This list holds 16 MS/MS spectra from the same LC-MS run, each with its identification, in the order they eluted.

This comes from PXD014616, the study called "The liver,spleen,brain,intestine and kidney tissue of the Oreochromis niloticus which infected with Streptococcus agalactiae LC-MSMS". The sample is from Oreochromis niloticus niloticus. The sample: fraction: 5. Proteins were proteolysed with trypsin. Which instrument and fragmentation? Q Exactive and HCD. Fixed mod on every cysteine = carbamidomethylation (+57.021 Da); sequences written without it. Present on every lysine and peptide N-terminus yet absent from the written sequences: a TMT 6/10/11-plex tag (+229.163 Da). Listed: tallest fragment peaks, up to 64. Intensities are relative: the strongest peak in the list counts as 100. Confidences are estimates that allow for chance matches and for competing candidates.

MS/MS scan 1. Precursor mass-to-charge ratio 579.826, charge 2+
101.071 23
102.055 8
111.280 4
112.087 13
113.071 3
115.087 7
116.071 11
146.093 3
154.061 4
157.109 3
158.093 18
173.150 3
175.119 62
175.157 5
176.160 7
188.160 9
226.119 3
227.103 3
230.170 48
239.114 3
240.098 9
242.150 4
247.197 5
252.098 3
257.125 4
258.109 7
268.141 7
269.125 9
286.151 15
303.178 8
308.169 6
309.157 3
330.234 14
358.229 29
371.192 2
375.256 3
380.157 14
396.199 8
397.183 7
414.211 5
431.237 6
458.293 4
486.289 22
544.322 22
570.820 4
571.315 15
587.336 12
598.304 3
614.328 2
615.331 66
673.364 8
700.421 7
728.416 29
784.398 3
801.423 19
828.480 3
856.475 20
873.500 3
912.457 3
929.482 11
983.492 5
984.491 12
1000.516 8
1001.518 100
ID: QQEIQQR (confident, 99%)
PTMs: only the fixed ones; Formula: C45[13C]4H84N15[15N]O16; Calculated monoisotopic mass: 1157.6356 Da; Share of listed intensity explained: 65%
Labelled peaks: 101.071 = imm Q, 102.055 = imm E, 112.087 = imm R-NH3, 157.109 = y1-H2O, 158.093 = y1-NH3, 175.119 = y1, 230.170 = whole tag, 240.098 = int(QE-H2O), 242.150 = int(IQ), 257.125 = int(QQ), 258.109 = int(QE), 286.151 = y2-NH3, 303.178 = y2, 330.234 = a1, 358.229 = b1, 371.192 = int(QEI), 414.211 = y3-NH3, 431.237 = y3, 458.293 = a2, 486.289 = b2, 544.322 = y4, 570.820 = precursor-H2O++, 571.315 = precursor-NH3++, 587.336 = a3, 598.304 = b3-NH3, 615.331 = b3, 673.364 = y5, 700.421 = a4, 728.416 = b4, 784.398 = y6-NH3, 801.423 = y6, 828.480 = a5, 856.475 = b5

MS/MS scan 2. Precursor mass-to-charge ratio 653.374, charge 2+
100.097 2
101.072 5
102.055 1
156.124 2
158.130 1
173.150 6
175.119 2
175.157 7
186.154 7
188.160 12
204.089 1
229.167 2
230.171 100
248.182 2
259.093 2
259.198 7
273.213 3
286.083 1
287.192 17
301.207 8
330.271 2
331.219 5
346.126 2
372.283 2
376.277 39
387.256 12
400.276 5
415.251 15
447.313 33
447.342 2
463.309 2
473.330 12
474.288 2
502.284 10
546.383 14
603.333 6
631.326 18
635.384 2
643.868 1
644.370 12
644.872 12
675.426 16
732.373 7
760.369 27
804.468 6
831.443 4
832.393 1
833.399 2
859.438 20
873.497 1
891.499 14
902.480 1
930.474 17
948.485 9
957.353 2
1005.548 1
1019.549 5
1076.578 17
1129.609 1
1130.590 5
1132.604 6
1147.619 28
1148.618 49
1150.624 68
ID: GQSEEVAK (confident, 99%)
PTMs: only the fixed ones; Formula: C50[13C]8H98N12[15N]2O19; Calculated monoisotopic mass: 1304.7342 Da; Share of listed intensity explained: 61%; Protein match: Large ribosomal subunit protein eL24 (RPL24, A0A669BNA5); Location: 62-69
Labelled peaks: 101.072 = imm Q, 102.055 = imm E, 230.171 = whole tag, 259.093 = int(EE), 259.198 = a1, 287.192 = b1, 346.126 = int(SEE), 376.277 = y1, 387.256 = a2, 415.251 = b2, 447.313 = y2, 474.288 = a3, 502.284 = b3, 546.383 = y3, 603.333 = a4, 631.326 = b4, 644.370 = precursor-H2O++, 644.872 = precursor-H2O++ isotope, 675.426 = y4, 732.373 = a5, 760.369 = b5, 804.468 = y5, 831.443 = a6, 859.438 = b6, 873.497 = y6-H2O, 891.499 = y6, 902.480 = a7, 930.474 = b7, 1019.549 = y7

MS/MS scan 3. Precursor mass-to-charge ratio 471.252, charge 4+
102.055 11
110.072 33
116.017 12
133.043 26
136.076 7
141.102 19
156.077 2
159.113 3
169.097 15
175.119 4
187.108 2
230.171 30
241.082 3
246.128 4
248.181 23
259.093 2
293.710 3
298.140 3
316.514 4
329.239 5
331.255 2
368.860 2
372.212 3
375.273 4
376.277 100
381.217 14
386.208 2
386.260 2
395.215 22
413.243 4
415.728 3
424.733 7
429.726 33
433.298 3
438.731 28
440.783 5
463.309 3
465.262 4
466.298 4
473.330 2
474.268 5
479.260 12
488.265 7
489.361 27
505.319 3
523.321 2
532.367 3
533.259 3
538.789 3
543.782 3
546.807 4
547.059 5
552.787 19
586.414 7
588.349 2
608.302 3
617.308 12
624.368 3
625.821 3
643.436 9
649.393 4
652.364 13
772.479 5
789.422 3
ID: VHGEHSVEECIK (confident, 99%)
PTMs: only the fixed ones; Formula: C75[13C]8H134N20[15N]2O25S; Calculated monoisotopic mass: 1880.9820 Da; Share of listed intensity explained: 70%; Protein match: threonine--tRNA ligase (TARS1, A0A669CSZ0); Location: 750-761
Labelled peaks: 102.055 = imm E, 110.072 = imm H, 133.043 = imm C(cam), 159.113 = int(SV-CO), 169.097 = int(SV-H2O), 187.108 = int(SV), 230.171 = whole tag, 241.082 = int(EE-H2O), 259.093 = int(EE), 329.239 = b1, 368.860 = b8+++, 376.277 = y1, 386.208 = b5-H2O++, 395.215 = b5++, 429.726 = b6-H2O++, 438.731 = b6++, 466.298 = b2, 479.260 = b7-H2O++, 488.265 = b7++, 489.361 = y2, 523.321 = b3, 543.782 = b8-H2O++, 552.787 = b8++, 608.302 = b9-H2O++, 617.308 = b9++, 624.368 = a4, 649.393 = y3, 652.364 = b4, 789.422 = b5

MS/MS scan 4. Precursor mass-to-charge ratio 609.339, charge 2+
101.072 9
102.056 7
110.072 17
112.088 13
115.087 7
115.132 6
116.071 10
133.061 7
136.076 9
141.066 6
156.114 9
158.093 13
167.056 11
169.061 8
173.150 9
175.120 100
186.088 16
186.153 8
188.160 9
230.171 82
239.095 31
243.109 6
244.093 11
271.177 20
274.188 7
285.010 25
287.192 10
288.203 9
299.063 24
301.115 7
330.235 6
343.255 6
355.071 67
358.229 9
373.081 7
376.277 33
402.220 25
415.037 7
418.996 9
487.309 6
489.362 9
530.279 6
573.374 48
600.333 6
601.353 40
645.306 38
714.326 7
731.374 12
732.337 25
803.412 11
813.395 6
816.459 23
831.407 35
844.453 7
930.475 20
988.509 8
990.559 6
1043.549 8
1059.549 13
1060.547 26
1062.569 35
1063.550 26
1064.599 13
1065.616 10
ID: GDQDSVVLR (confident, 99%)
PTMs: only the fixed ones; Formula: C48[13C]4H89N14[15N]O18; Calculated monoisotopic mass: 1216.6615 Da; Share of listed intensity explained: 45%; Protein match: Fibronectin (FN1, I3J5Q9); Location: 1732-1740
Labelled peaks: 101.072 = imm Q, 112.088 = imm R-NH3, 158.093 = y1-NH3, 175.120 = y1, 230.171 = whole tag, 271.177 = y2-NH3, 287.192 = b1, 288.203 = y2, 402.220 = b2, 530.279 = b3, 573.374 = y5, 600.333 = precursor-H2O++, 645.306 = b4, 714.326 = b5-H2O, 732.337 = b5, 803.412 = a6, 813.395 = b6-H2O, 816.459 = y7, 831.407 = b6, 930.475 = b7

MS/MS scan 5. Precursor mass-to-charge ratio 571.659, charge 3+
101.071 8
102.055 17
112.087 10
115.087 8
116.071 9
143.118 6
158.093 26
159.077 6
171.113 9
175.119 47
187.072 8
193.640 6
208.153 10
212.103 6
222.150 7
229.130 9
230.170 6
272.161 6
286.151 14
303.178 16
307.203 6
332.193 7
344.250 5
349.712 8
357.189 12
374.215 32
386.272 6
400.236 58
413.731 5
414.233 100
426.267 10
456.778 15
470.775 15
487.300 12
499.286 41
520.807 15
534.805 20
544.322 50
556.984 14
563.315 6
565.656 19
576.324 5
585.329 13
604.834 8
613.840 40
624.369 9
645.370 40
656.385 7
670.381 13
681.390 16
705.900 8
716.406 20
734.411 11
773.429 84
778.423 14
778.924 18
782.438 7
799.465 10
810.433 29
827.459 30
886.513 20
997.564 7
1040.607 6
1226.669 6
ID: RGPTGEIGATGLAGAR (confident, 99%)
PTMs: only the fixed ones; Formula: C69[13C]4H126N23[15N]O23; Calculated monoisotopic mass: 1711.9532 Da; Share of listed intensity explained: 80%; Protein match: Collagen type I alpha 2 (COL1A2, G9M6I6); Location: 369-384
Labelled peaks: 102.055 = imm E, 112.087 = imm R-NH3, 143.118 = int(IG-CO), 158.093 = y1-NH3, 159.077 = int(TG), 171.113 = int(IG), 175.119 = y1, 187.072 = int(GE), 193.640 = b1++, 222.150 = b2++, 229.130 = y2-NH3, 230.170 = whole tag, 272.161 = int(TGL), 286.151 = y3-NH3, 303.178 = y3, 349.712 = b5++, 357.189 = y4-NH3, 374.215 = y4, 386.272 = b1, 414.233 = b6++, 426.267 = b2-NH3, 470.775 = b7++, 487.300 = y5, 499.286 = b8++, 534.805 = b9++, 544.322 = y6, 565.656 = precursor-H2O+++, 576.324 = b10-H2O++, 585.329 = b10++, 604.834 = b11-H2O++, 613.840 = b11++, 624.369 = b4-NH3, 645.370 = y7, 670.381 = b12++, 681.390 = b5-NH3, 705.900 = b13++, 716.406 = y8, 734.411 = b14++, 773.429 = y9, 799.465 = a6, 810.433 = b6-NH3, 827.459 = b6, 886.513 = y10, 997.564 = b8, 1226.669 = b11

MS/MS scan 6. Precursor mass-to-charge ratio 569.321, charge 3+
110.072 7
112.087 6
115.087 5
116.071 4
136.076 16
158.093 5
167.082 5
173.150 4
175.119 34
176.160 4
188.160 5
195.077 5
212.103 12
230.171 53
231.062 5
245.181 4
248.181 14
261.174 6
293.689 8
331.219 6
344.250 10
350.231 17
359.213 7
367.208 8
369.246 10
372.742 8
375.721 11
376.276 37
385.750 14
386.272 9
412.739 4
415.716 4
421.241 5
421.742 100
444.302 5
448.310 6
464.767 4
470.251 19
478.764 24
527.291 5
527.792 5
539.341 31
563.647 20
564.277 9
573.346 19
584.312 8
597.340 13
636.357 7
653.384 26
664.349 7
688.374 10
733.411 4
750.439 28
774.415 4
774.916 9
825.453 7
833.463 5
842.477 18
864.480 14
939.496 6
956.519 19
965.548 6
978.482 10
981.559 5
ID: RPMIDNPNYK (confident, 99%)
PTMs: only the fixed ones; Formula: C70[13C]8H126N18[15N]2O20S; Calculated monoisotopic mass: 1704.9387 Da; Share of listed intensity explained: 63%; Protein match: Calnexin (CANX, A0A669E4A1); Location: 389-398
Labelled peaks: 112.087 = imm R-NH3, 136.076 = imm Y, 212.103 = int(NP), 230.171 = whole tag, 367.208 = y4-NH3++, 375.721 = y4++, 376.276 = y1, 386.272 = b1, 412.739 = b5-H2O++, 421.742 = b5++, 470.251 = b6-NH3++, 478.764 = b6++, 527.291 = b7++, 527.792 = b7++ isotope, 539.341 = y2, 563.647 = precursor-NH3+++, 584.312 = b8++, 597.340 = b3-NH3, 636.357 = y3-NH3, 653.384 = y3, 733.411 = y4-NH3, 750.439 = y4, 825.453 = b5-NH3, 842.477 = b5, 864.480 = y5, 939.496 = b6-NH3, 956.519 = b6

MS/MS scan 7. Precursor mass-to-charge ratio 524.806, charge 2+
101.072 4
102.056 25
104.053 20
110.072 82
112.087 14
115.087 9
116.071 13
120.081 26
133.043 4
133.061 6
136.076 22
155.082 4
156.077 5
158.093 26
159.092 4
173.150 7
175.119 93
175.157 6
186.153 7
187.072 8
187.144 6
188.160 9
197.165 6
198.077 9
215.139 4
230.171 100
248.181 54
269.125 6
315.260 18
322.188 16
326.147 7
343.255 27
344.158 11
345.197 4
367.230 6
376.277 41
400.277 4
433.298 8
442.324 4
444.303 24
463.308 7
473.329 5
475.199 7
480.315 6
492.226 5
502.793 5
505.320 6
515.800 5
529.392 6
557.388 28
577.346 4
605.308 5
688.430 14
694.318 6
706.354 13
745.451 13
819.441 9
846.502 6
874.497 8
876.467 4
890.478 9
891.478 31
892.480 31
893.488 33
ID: LTIMGER (confident, 99%)
PTMs: only the fixed ones; Formula: C42[13C]4H82N11[15N]O13S; Calculated monoisotopic mass: 1047.5950 Da; Share of listed intensity explained: 46%; Protein match: Glutathione S-transferase (LOC100707162, A0A669EXM3); Location: 84-90
Labelled peaks: 102.056 = imm E, 104.053 = imm M, 112.087 = imm R-NH3, 158.093 = y1-NH3, 175.119 = y1, 230.171 = whole tag, 315.260 = a1, 343.255 = b1, 344.158 = y3-NH3, 444.303 = b2, 475.199 = y4-NH3, 492.226 = y4, 515.800 = precursor-H2O++, 529.392 = a3, 557.388 = b3, 605.308 = y5, 688.430 = b4, 706.354 = y6, 745.451 = b5, 846.502 = a6, 874.497 = b6

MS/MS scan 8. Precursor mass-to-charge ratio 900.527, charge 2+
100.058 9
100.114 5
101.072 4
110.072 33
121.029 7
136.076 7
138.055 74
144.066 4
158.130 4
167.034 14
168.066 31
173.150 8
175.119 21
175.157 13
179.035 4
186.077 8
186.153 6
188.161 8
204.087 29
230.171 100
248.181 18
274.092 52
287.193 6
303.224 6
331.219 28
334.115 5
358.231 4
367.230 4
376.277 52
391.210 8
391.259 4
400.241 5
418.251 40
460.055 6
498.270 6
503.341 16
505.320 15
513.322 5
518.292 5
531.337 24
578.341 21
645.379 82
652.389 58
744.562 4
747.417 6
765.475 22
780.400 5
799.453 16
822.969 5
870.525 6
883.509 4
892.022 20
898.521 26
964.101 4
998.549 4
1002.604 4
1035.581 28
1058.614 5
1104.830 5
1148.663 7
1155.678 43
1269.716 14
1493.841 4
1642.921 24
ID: TSINPGVHIFEK (confident, 99%)
PTMs: only the fixed ones; Formula: C77[13C]8H136N18[15N]2O22; Calculated monoisotopic mass: 1799.0347 Da; Share of listed intensity explained: 61%; Protein match: Phosphotransferase (LOC100690676, I3KHQ9); Location: 266-277
Labelled peaks: 110.072 = imm H, 230.171 = whole tag, 303.224 = a1, 331.219 = b1, 376.277 = y1, 391.210 = int(PGVH), 400.241 = b2-H2O, 418.251 = b2, 503.341 = a3, 505.320 = y2, 513.322 = b3-H2O, 518.292 = b8++, 531.337 = b3, 578.341 = y8++, 645.379 = b4, 652.389 = y3, 765.475 = y4, 799.453 = b6, 870.525 = a7, 892.022 = precursor-NH3++, 898.521 = b7, 1035.581 = b8, 1058.614 = y7, 1148.663 = b9, 1155.678 = y8, 1269.716 = y9

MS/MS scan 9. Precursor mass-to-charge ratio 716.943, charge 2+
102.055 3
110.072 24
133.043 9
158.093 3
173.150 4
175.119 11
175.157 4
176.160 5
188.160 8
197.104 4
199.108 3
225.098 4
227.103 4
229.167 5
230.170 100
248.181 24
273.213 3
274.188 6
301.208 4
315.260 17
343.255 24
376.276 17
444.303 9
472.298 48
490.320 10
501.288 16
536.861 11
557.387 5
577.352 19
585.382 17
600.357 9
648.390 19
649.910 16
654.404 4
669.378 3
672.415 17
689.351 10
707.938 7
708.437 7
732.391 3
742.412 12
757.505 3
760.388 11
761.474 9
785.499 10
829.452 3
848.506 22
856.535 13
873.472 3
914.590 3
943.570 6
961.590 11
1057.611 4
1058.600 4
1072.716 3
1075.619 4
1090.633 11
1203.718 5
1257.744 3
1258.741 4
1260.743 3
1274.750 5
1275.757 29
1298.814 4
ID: LEISLASNK (confident, 99%)
PTMs: only the fixed ones; Formula: C58[13C]8H115N13[15N]2O19; Calculated monoisotopic mass: 1431.8703 Da; Share of listed intensity explained: 59%; Protein match: Neutrophil cytosolic factor 2 (ncf2, A0A669E4W5); Location: 300-308
Labelled peaks: 102.055 = imm E, 230.170 = whole tag, 315.260 = a1, 343.255 = b1, 376.276 = y1, 444.303 = a2, 472.298 = b2, 490.320 = y2, 557.387 = a3, 577.352 = y3, 585.382 = b3, 648.390 = y4, 654.404 = b4-H2O, 672.415 = b4, 707.938 = precursor-H2O++, 708.437 = precursor-NH3++, 757.505 = a5, 761.474 = y5, 785.499 = b5, 848.506 = y6, 856.535 = b6, 943.570 = b7, 961.590 = y7, 1057.611 = b8, 1090.633 = y8

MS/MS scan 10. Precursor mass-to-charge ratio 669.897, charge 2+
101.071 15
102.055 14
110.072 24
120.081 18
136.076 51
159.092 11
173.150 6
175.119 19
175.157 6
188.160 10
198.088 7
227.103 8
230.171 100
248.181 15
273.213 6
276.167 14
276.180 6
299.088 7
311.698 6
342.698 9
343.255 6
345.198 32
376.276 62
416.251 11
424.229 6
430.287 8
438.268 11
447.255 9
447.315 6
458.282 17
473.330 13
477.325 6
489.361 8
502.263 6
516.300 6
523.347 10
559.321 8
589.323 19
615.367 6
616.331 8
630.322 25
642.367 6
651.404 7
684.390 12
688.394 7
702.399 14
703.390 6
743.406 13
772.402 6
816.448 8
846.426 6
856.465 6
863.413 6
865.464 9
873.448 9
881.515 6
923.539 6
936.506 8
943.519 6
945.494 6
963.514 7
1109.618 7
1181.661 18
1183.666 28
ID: DIMVQFK (confident, 99%)
PTMs: only the fixed ones; Formula: C56[13C]8H105N11[15N]2O15S; Calculated monoisotopic mass: 1337.7783 Da; Share of listed intensity explained: 38%; Protein match: Cullin-4B (CUL4B, A0A669B844); Location: 613-619
Labelled peaks: 101.071 = imm Q, 120.081 = imm F, 230.171 = whole tag, 345.198 = b1, 376.276 = y1, 430.287 = a2, 458.282 = b2, 523.347 = y2, 589.323 = b3, 651.404 = y3, 688.394 = b4, 816.448 = b5, 881.515 = y5, 963.514 = b6

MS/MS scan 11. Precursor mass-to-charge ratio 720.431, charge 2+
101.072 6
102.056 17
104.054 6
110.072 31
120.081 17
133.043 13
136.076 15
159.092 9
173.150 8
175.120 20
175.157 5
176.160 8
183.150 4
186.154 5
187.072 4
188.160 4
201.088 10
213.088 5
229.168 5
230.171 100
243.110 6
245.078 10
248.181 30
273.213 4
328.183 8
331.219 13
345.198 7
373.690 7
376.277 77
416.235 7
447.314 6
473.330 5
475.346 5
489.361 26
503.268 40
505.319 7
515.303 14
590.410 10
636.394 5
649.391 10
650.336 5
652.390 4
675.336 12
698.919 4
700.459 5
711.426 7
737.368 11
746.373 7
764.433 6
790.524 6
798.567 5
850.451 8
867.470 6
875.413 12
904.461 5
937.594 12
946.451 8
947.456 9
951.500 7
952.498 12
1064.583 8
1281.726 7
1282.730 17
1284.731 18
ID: TGDFSLTLK (confident, 99%)
PTMs: only the fixed ones; Formula: C60[13C]8H112N12[15N]2O19; Calculated monoisotopic mass: 1438.8437 Da; Share of listed intensity explained: 44%
Labelled peaks: 120.081 = imm F, 230.171 = whole tag, 331.219 = b1, 376.277 = y1, 489.361 = y2, 503.268 = b3, 590.410 = y3, 650.336 = b4, 711.426 = precursor-H2O++, 737.368 = b5, 790.524 = y5, 850.451 = b6, 937.594 = y6, 951.500 = b7, 1064.583 = b8

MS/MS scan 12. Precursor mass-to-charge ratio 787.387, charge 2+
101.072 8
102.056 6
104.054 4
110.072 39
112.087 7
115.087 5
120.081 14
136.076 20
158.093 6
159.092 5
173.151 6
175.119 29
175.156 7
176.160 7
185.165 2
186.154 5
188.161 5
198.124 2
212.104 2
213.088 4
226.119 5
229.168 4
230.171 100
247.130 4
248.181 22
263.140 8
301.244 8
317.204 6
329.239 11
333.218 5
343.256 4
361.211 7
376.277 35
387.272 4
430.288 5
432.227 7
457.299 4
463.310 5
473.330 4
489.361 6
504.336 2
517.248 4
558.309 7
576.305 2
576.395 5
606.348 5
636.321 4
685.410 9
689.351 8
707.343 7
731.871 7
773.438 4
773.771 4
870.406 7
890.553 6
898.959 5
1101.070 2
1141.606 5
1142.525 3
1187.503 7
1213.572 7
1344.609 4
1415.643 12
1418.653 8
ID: MASGMYMGELVR (fairly confident, 90%)
PTMs: only the fixed ones; Formula: C64[13C]4H113N16[15N]O19S3; Calculated monoisotopic mass: 1572.7665 Da; Share of listed intensity explained: 38%; Protein match: hexokinase (HK1, A0A669CG41); Location: 347-358
Labelled peaks: 102.056 = imm E, 104.054 = imm M, 112.087 = imm R-NH3, 136.076 = imm Y, 158.093 = y1-NH3, 175.119 = y1, 230.171 = whole tag, 333.218 = a1, 361.211 = b1, 387.272 = y3, 576.305 = b4, 707.343 = b5, 870.406 = b6, 1187.503 = b9, 1213.572 = y11

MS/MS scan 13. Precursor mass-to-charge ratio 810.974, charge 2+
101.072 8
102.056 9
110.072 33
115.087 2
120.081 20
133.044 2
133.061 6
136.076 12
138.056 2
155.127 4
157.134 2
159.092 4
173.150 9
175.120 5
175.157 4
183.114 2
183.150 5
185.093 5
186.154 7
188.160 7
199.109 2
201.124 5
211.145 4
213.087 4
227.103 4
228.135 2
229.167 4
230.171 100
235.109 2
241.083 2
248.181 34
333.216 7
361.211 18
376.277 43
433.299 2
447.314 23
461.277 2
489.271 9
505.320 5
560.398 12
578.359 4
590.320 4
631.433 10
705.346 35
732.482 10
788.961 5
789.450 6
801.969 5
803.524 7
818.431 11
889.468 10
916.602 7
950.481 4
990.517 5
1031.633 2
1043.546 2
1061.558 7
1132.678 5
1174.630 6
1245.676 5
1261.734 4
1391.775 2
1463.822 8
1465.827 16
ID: MQTDLATALAK (confident, 99%)
PTMs: only the fixed ones; Formula: C65[13C]8H127N15[15N]2O21S; Calculated monoisotopic mass: 1619.9322 Da; Share of listed intensity explained: 58%
Labelled peaks: 101.072 = imm Q, 230.171 = whole tag, 333.216 = a1, 361.211 = b1, 376.277 = y1, 447.314 = y2, 461.277 = a2, 489.271 = b2, 560.398 = y3, 590.320 = b3, 631.433 = y4, 705.346 = b4, 732.482 = y5, 801.969 = precursor-H2O++, 803.524 = y6, 818.431 = b5, 889.468 = b6, 916.602 = y7, 990.517 = b7, 1031.633 = y8, 1043.546 = b8-H2O, 1061.558 = b8, 1132.678 = y9, 1174.630 = b9, 1245.676 = b10

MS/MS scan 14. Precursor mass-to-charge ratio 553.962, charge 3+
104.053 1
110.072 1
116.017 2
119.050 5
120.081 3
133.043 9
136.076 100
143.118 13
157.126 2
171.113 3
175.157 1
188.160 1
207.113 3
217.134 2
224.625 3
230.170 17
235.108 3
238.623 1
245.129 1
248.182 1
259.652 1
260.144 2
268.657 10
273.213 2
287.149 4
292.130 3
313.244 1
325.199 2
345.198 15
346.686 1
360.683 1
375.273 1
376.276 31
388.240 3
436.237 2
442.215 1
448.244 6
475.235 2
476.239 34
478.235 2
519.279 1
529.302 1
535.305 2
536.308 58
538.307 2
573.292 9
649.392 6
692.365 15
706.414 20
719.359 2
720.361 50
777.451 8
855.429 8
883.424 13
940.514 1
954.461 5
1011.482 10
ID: DMPFYAGLCK (confident, 99%)
PTMs: only the fixed ones; Formula: C70[13C]8H120N14[15N]2O19S2; Calculated monoisotopic mass: 1658.8566 Da; Share of listed intensity explained: 91%; Protein match: Nucleoside diphosphate kinase B (LOC100697135, I3JS34); Location: 144-153
Labelled peaks: 104.053 = imm M, 120.081 = imm F, 133.043 = imm C(cam), 136.076 = imm Y, 143.118 = int(GL-CO), 171.113 = int(GL), 207.113 = int(YA-CO), 217.134 = int(PF-CO), 230.170 = whole tag, 235.108 = int(YA), 245.129 = int(PF), 260.144 = y2-NH3++, 268.657 = y2++, 292.130 = int(YAG), 325.199 = y3++, 345.198 = b1, 376.276 = y1, 448.244 = a2, 476.239 = b2, 519.279 = y2-NH3, 536.308 = y2, 573.292 = b3, 649.392 = y3, 692.365 = a4, 706.414 = y4, 720.361 = b4, 777.451 = y5, 855.429 = a5, 883.424 = b5, 940.514 = y6, 954.461 = b6, 1011.482 = b7

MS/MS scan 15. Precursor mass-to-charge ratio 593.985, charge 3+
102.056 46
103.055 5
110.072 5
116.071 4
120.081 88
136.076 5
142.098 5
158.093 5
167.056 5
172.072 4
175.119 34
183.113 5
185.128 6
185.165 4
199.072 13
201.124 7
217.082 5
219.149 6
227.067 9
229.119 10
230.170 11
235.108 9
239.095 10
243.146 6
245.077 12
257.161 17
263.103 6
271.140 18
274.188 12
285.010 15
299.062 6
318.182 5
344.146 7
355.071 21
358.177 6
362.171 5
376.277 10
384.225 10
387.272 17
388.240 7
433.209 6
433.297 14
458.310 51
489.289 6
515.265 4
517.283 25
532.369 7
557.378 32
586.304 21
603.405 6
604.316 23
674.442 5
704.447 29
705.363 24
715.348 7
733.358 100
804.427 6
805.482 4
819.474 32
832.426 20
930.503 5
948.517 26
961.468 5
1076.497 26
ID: GTESEVEDFVAIVR (confident, 99%)
PTMs: only the fixed ones; Formula: C75[13C]4H127N18[15N]O27; Calculated monoisotopic mass: 1778.9253 Da; Share of listed intensity explained: 80%
Labelled peaks: 102.056 = imm E, 120.081 = imm F, 158.093 = y1-NH3, 175.119 = y1, 185.128 = int(AI), 199.072 = int(ES-H2O), 201.124 = int(EV-CO), 217.082 = int(ES), 227.067 = int(ED-H2O), 229.119 = int(EV), 230.170 = whole tag, 235.108 = int(DF-CO), 245.077 = int(ED), 257.161 = y2-NH3, 263.103 = int(DF), 274.188 = y2, 318.182 = int(FVA), 344.146 = int(VED), 362.171 = int(DFV), 387.272 = y3, 388.240 = b2, 433.209 = int(DFVA), 458.310 = y4, 489.289 = a3, 517.283 = b3, 557.378 = y5, 586.304 = b4-H2O, 604.316 = b4, 704.447 = y6, 705.363 = a5, 715.348 = b5-H2O, 733.358 = b5, 804.427 = a6, 819.474 = y7, 832.426 = b6, 930.503 = y8-H2O, 948.517 = y8, 961.468 = b7, 1076.497 = b8

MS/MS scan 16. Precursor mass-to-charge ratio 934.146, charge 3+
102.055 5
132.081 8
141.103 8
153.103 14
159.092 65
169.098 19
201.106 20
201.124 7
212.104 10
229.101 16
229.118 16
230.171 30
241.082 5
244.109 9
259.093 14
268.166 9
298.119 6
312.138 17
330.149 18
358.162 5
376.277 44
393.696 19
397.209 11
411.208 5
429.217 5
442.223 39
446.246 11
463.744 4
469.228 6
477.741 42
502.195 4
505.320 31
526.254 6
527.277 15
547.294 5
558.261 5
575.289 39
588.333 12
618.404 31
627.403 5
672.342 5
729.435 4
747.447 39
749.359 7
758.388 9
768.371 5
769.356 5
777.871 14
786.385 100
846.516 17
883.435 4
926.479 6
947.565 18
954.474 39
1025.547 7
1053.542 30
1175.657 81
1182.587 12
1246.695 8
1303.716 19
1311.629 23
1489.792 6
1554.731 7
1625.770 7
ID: SEEPNPAVEEWGAPMTVELEK (confident, 99%)
PTMs: only the fixed ones; Formula: C118[13C]8H196N26[15N]2O41S; Calculated monoisotopic mass: 2799.4043 Da; Share of listed intensity explained: 83%; Protein match: Pro-interleukin-16 (il16, I3KCU3); Location: 519-539
Labelled peaks: 102.055 = imm E, 141.103 = int(PA-CO), 159.092 = imm W, 169.098 = int(PA), 201.106 = int(PM-CO), 201.124 = int(TV), 212.104 = int(PN), 229.101 = int(PM), 229.118 = int(VE), 230.171 = whole tag, 241.082 = int(EE-H2O), 244.109 = int(WG), 259.093 = int(EE), 268.166 = int(PAV), 312.138 = int(PMT-H2O), 330.149 = int(PMT), 358.162 = int(VEE), 376.277 = y1, 397.209 = int(PAVE), 429.217 = int(PMTV), 446.246 = b2, 502.195 = int(EEWG), 505.320 = y2, 526.254 = int(PAVEE), 547.294 = a3, 558.261 = int(PMTVE), 575.289 = b3, 588.333 = y8++, 618.404 = y3, 672.342 = b4, 729.435 = y4-H2O, 747.447 = y4, 758.388 = a5, 768.371 = b5-H2O, 769.356 = b5-NH3, 786.385 = b5, 846.516 = y5, 883.435 = b6, 926.479 = a7, 947.565 = y6, 954.474 = b7, 1025.547 = a8, 1053.542 = b8, 1175.657 = y8, 1182.587 = b9, 1246.695 = y9, 1303.716 = y10, 1311.629 = b10, 1489.792 = y11, 1554.731 = b12, 1625.770 = b13